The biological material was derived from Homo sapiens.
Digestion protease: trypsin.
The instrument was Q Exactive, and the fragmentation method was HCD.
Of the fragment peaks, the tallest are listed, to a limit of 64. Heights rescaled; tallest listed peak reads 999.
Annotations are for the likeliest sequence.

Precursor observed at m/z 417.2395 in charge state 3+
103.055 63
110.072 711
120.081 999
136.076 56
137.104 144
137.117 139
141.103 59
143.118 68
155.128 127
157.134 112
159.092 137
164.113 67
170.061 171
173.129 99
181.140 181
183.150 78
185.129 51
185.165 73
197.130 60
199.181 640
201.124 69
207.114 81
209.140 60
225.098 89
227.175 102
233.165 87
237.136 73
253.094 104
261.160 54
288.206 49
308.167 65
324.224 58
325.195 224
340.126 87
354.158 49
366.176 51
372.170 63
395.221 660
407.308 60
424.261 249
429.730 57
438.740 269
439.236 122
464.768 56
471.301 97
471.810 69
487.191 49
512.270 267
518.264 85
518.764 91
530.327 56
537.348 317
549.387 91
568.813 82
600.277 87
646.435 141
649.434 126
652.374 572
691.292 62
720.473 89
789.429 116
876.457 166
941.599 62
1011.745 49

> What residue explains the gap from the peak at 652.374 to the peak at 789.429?
Observed difference: 137.055. Matching residue: histidine (H). Residue mass: 137.059.

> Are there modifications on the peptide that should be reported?
Yes. The peptide carries the following: a heavy SILAC label on R11.

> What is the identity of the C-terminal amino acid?
Arginine (R)

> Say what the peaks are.
mz,ion
181.140,y1
325.195,y3
424.261,y4
537.348,y5
652.374,y6
789.429,y7
395.221,y7²⁺
876.457,y8
438.740,y8²⁺
512.270,y9²⁺
568.813,y10²⁺
227.175,b2
164.113,y1-NH3
308.167,y3-NH3
429.730,y8-H2O²⁺
199.181,a2
225.098,internal-SH
233.165,internal-LF-CO
253.094,internal-HD
261.160,internal-LF
340.126,internal-SHD
354.158,internal-FSH-H2O
366.176,internal-HDL
372.170,internal-FSH
487.191,internal-FSHD
110.072,immonium H
120.081,immonium F

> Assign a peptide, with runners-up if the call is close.
LLFSHDLVSGR(+6) (0.99)

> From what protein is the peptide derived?
(E3-independent) E2 ubiquitin-conjugating enzyme (UBE2O, Q9C0C9), residues 59 to 69.